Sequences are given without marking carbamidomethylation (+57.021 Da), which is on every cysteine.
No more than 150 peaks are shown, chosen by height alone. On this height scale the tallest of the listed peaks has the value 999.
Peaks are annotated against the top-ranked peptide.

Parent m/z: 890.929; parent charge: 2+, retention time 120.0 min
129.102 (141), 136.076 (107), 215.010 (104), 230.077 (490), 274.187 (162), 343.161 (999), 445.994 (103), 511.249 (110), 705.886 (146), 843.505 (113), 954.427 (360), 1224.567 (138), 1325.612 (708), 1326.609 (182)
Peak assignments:
m/z 129.10: y1-H2O
m/z 136.08: imm. Y
m/z 230.08: b2
m/z 343.16: b3
m/z 511.25: y4
m/z 954.43: y7
m/z 1224.57: y10
m/z 1325.61: y11
m/z 1326.61: y11 13C
Plausible peptides:
#1 NDLITGNVWEQYSNK (90%)
PTMs: none | Chemical formula: C78H117N21O27 | Calculated monoisotopic mass: 1779.8428 Da | Cleavages seen: 6 of 14 | Protein match: Nitrogen fixation protein NifU (NAMH_0813, B9L9A8) | Measured neutral mass: 1779.843 Da | Residues the ladder does not order: N1-D2, G6-V8, W9-Q11, Y12-K15

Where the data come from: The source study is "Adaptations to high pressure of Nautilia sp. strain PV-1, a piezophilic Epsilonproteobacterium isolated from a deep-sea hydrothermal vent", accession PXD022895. The sample originates from Nautilia sp. PV-1. Conditions of this sample: strain: PV-1; material: cells; genome: NZ_CP026530. Protein cleavage by trypsin. Instrument of acquisition: Q Exactive HF.